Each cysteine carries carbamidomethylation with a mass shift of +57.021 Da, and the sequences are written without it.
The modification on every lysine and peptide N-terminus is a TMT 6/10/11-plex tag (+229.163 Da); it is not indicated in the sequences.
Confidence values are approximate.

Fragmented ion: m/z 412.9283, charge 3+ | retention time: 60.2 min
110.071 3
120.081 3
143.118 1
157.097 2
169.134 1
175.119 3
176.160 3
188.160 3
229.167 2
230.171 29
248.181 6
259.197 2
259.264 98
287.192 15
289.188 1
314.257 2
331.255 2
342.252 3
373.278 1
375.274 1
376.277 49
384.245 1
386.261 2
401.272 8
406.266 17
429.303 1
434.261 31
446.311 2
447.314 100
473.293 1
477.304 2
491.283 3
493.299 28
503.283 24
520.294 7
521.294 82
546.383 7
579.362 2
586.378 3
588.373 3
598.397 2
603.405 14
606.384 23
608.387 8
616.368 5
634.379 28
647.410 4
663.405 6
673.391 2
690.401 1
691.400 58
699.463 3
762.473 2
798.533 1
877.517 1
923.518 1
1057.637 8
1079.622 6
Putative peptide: GFSLGVAK [0.99]
Theoretical neutral mass: 1235.7644 Da | Precursor error: -1.0 ppm | Matched intensity: 73% | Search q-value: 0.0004 | Protein match: Pyruvate dehydrogenase inhibitor (pdhI, Q45063) | Position in protein: 40-47 | Species: Bacillus subtilis | Observed mass: 1235.763 Da | Residues the ladder does not order: none
Ion assignments: 120.081 -> immonium F, 157.097 -> internal GV, 230.171 -> intact tag, 259.197 -> a1+, 287.192 -> b1+, 376.277 -> y1+, 406.266 -> a2+, 429.303 -> y2-H2O+, 434.261 -> b2+, 447.314 -> y2+, 493.299 -> a3+, 503.283 -> b3-H2O+, 521.294 -> b3+, 546.383 -> y3+, 586.378 -> y4-NH3+, 603.405 -> y4+, 606.384 -> a4+, 616.368 -> b4-H2O+, 634.379 -> b4+, 663.405 -> a5+, 673.391 -> b5-H2O+, 691.400 -> b5+, 699.463 -> y5-NH3+

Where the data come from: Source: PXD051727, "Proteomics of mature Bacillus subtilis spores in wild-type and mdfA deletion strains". The sample was prepared from Bacillus subtilis PY79. The sample: strain: PY79; material: mature spores; extract: high pH reversed-phase peptide fraction; fraction: 7. Protease used: trypsin. Mass spectrometer: Orbitrap Fusion.